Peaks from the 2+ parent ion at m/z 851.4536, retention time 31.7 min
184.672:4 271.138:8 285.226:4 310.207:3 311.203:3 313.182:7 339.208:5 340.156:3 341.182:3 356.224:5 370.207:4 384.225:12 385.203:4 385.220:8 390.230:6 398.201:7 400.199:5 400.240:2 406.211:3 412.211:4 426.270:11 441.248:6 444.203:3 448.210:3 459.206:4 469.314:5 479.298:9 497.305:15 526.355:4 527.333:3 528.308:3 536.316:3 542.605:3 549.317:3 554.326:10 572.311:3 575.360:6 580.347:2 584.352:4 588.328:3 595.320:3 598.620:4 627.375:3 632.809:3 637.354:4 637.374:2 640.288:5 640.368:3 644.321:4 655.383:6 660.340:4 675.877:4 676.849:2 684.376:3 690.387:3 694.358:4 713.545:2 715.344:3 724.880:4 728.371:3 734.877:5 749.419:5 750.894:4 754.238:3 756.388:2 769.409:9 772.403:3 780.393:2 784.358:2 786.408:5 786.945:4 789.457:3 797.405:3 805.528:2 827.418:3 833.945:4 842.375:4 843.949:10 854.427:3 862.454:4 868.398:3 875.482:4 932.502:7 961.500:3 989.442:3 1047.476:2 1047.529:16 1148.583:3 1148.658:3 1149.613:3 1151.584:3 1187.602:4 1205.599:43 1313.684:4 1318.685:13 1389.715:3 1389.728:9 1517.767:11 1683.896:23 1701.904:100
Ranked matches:
* IAGAALGTDGSVDAITAAK, probability 99%
PTMs: none | Formula: C72H124N20O27 | Theoretical neutral mass: 1700.8945 Da | Precursor error: -1.1 ppm | Matched intensity: 50% | Bonds covered: 9 of 18 | Stretches of unproven order: I1-A2, G3-A4, S11-I15, T16-K19
Peaks accounted for: y4 390.23, y9 875.48, y10 932.50, y11 1047.53, y12 1148.58, y13 1205.60, y14 1318.69, y15 1389.73, y17 1517.77, b4 313.18, b5 384.23, b6 497.31, b7 554.33, b8 655.38, b10 827.42, y13-H2O 1187.60, y17-NH3++ 750.89, y18-NH3++ 786.41, b6-H2O 479.30, b7-H2O 536.32, b8-H2O 637.37, a6 469.31, p 1701.90, int(AGAA) 271.14

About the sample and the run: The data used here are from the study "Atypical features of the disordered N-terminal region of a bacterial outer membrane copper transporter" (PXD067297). Sample: Caulobacter vibrioides NA1000. Caulobacter vibrioides strains with mutated or truncated PcoB (outer membrane copper transporter) and PcoA were compared by proteomics of periplasmic/outer membrane fractions. The study asks how the PcoB N-terminal domain affects PcoA and PcoB abundance and stability. Sample details: strain: NA1000; medium: PYE. Digestion was done with trypsin. Spectra from timsTOF Pro.